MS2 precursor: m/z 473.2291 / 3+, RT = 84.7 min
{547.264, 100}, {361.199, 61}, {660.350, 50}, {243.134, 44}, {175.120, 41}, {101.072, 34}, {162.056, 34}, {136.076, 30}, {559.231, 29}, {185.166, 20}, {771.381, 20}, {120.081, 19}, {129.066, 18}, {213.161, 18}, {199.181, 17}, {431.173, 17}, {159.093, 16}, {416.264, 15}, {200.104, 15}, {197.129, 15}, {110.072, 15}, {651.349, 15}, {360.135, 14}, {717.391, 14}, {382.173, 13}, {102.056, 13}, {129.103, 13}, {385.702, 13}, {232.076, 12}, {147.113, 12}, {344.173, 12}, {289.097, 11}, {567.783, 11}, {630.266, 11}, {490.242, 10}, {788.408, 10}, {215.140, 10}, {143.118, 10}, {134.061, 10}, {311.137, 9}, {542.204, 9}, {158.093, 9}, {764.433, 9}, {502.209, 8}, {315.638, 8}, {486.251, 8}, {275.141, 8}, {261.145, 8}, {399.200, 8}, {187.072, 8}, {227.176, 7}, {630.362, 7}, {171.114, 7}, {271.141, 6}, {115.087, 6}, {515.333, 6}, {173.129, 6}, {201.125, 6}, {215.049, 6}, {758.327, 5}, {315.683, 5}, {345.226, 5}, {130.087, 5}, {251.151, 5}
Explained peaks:
ion	m/z
imm Q	101.072
imm E	102.056
internal-AG	129.066
internal-LG-CO	143.118
y(1)-NH3	158.093
imm W	159.093
internal-LG	171.114
y(1)	175.120
internal-GE	187.072
internal-QA	200.104
b(2)	232.076
internal-QAA	271.141
internal-C(+57.02)Q	289.097
y(2)-NH3	344.173
b(3)	360.135
y(2)	361.199
y(6)-H2O(2+)	385.702
b(4)	431.173
y(3)	490.242
b(5)	502.209
b(6)-NH3	542.204
y(4)	547.264
b(6)	559.231
b(7)	630.266
y(5)	660.350
b(8)	758.327
y(6)-NH3	771.381
y(6)	788.408
Suggested sequence: AC(+57.02)QAAGAQLGEWR
Posterior probability: 0.99
Other candidates: nothing close
Modified residues: carbamidomethylation on C2
Molecular formula: C59H92N20O19S
Share of listed intensity explained: 56%
Bond coverage: 11 of 12
Species: Homo sapiens
Order not shown by the fragments: A1-C2

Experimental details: Sample from Homo sapiens. Recorded for this sample: material: colorectal tissue, microdissected cells (FFPE); clinical group: cancer. The data were collected using HCD fragmentation.